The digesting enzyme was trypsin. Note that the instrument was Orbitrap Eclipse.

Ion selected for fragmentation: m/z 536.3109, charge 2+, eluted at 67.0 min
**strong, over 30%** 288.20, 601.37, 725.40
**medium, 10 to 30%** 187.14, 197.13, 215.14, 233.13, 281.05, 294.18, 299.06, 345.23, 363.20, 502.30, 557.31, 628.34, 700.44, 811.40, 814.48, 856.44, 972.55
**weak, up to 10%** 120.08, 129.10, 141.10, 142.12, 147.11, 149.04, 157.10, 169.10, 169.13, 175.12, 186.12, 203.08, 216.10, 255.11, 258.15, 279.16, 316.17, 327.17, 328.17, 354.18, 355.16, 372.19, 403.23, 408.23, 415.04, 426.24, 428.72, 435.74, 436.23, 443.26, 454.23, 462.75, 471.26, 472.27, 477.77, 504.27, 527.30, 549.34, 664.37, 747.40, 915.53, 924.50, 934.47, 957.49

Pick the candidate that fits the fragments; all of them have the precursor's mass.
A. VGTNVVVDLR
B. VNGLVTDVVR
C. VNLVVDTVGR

A (VGTNVVVDLR).

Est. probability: 99%
Ions assigned:
  601.37 y5
  288.20 y2
  502.30 y4
  700.44 y6
  972.55 y9
  814.48 y7
  372.19 b4
  175.12 y1
  157.10 b2
  477.77 y9-H2O++
  355.16 b4-NH3
  403.23 y3
  471.26 b5
  129.10 a2
  915.53 y8
  354.18 b4-H2O
  454.23 b5-NH3
  527.30 p-H2O++
  443.26 a5
  258.15 b3
Probably mixed in: ITMPAPDGIR/2 at m/z 535.79, with b2 215.14, y3 345.23, y5 557.31, y6 628.34, y7 725.40, y8 856.44, y9 957.49